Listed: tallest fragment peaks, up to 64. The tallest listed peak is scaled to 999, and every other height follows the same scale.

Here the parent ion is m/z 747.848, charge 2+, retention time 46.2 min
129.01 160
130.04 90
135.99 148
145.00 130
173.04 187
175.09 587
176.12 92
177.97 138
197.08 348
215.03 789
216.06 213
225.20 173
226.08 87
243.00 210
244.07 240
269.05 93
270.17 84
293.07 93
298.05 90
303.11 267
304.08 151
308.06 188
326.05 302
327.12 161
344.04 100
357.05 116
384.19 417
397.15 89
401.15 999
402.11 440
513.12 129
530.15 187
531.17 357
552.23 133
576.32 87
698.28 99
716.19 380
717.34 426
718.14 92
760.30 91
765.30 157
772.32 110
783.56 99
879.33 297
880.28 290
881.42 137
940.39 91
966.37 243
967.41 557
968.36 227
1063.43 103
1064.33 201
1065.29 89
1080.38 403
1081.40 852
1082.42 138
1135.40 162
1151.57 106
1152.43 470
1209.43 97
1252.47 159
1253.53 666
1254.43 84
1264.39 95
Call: ELTANSYWEPER, probability 0.99
Modified residues: none
Elemental formula: C66H95N17O23
Theoretical neutral mass: 1493.6787 Da
Matched intensity: 37%
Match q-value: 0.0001
Measured neutral mass: 1493.681 Da
Marked peaks: immonium Y 135.99 | y1 175.09 | a2 215.03 | b2 243.00 | y2 304.08 | b3-H2O 326.05 | b3 344.04 | b4-H2O 397.15 | y3 401.15 | y4-NH3 513.12 | y4 530.15 | y9^2+ 576.32 | y5-H2O 698.28 | y5 716.19 | y6 879.33 | y7 966.37 | y8-NH3 1063.43 | y8 1080.38 | y9 1151.57 | y10 1252.47

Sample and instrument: Digestion enzyme: trypsin. For these spectra the fragmentation method was HCD. Low-resolution MS/MS; allow 0.5 m/z on fragment masses.